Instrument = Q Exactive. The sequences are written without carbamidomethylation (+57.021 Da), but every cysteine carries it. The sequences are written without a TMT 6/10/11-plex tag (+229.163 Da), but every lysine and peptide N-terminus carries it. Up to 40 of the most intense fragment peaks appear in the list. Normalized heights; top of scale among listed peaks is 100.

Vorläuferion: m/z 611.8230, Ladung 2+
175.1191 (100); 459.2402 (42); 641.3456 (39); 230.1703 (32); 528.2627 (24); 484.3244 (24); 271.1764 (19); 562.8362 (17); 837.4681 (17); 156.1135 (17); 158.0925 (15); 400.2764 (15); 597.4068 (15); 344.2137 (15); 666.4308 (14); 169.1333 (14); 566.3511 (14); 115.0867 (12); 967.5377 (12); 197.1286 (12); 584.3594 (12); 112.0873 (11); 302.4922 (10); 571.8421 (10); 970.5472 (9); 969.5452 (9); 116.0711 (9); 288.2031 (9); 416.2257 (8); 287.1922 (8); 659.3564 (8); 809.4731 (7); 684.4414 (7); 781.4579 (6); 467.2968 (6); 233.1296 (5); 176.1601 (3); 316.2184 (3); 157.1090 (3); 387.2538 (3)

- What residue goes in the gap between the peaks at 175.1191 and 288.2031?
  Here the gap is 113.0840, a match for leucine or isoleucine (L/I) with its residue mass of 113.0841.

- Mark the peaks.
  175.1191: y(1)+, 459.2402: b(2)+, 641.3456: b(4)-H3PO4+, 230.1703: tag ion, 528.2627: b(3)-H3PO4+, 484.3244: y(4)+, 271.1764: y(2)-NH3+, 562.8362: precursor-H3PO4++, 837.4681: b(6)-H3PO4+, 158.0925: y(1)-NH3+, 597.4068: y(5)+, 344.2137: b(1)+, 666.4308: y(6)-H3PO4+, 169.1333: internal-PV-CO, 197.1286: internal-PV, 112.0873: Imm-R-NH3, 288.2031: y(2)+, 781.4579: y(7)-H3PO4+, 467.2968: y(4)-NH3+, 316.2184: a(1)+, 157.1090: y(1)-H2O+

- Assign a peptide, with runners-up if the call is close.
  NDS(ph)LPVLR
Probability correct: 99%
Other possibilities: none

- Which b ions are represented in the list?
  b1 and b2.

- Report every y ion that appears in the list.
  y1, y2, y4 and y5.